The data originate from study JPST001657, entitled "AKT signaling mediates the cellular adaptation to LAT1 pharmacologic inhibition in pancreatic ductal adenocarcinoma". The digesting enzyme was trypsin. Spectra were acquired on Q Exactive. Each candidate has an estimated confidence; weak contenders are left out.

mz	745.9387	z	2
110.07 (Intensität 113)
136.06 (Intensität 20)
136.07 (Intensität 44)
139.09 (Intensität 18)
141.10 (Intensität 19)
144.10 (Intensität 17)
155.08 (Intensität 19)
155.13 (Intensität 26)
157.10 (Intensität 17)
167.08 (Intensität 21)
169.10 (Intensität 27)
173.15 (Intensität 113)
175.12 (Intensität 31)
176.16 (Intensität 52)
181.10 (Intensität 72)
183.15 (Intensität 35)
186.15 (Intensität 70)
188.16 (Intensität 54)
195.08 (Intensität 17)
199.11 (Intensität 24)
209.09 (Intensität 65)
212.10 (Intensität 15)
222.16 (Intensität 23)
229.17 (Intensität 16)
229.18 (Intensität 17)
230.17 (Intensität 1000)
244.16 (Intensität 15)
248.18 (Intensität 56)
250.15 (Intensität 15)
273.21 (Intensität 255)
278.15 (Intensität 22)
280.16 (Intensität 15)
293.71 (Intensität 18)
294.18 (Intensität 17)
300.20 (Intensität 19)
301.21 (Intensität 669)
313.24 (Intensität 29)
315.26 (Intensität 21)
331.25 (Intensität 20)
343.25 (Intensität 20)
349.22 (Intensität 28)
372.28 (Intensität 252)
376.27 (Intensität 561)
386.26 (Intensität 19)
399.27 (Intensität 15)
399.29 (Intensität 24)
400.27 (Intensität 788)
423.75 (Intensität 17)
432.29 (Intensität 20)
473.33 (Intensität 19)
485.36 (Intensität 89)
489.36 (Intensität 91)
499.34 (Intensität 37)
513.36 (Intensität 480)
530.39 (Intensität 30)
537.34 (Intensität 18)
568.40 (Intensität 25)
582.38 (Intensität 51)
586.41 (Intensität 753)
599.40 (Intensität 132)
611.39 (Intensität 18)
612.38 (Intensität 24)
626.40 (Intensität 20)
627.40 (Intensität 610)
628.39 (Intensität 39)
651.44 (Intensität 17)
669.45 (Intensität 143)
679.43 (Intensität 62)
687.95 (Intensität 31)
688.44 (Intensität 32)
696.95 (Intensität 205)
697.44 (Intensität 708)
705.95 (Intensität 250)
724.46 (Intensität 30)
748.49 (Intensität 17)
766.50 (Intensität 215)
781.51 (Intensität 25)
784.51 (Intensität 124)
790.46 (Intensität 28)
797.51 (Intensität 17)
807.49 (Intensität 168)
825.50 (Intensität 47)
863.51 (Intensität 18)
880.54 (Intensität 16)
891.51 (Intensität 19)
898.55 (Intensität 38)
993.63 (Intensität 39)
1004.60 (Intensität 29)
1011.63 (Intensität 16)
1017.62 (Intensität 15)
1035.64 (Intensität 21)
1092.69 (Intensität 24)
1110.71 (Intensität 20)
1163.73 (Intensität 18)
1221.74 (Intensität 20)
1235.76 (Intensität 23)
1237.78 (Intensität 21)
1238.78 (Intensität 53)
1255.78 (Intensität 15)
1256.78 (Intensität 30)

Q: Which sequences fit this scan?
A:
#1 (+229.16)-AVLNPT(+79.97)PIK(+229.16) (confidence 99%)

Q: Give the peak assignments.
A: 212.10 = internal NP; 230.17 = whole tag; 273.21 = a1; 301.21 = b1; 372.28 = a2; 376.27 = y1; 400.27 = b2; 485.36 = a3; 489.36 = y2; 513.36 = b3; 568.40 = y3-H2O; 586.41 = y3; 599.40 = a4; 627.40 = b4; 669.45 = y4-H3PO4; 696.95 = precursor-H3PO4++; 724.46 = b5; 766.50 = y5-H3PO4; 807.49 = b6-H3PO4; 880.54 = y6-H3PO4; 993.63 = y7-H3PO4; 1017.62 = b8-H3PO4; 1092.69 = y8-H3PO4

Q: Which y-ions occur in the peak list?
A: y1, y2 and y3.

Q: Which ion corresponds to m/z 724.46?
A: The ion observed at m/z 724.46 is b5. It represents the first 5 residues (AVLNP), charge 1+.

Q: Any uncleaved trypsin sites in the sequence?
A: The peptide contains none.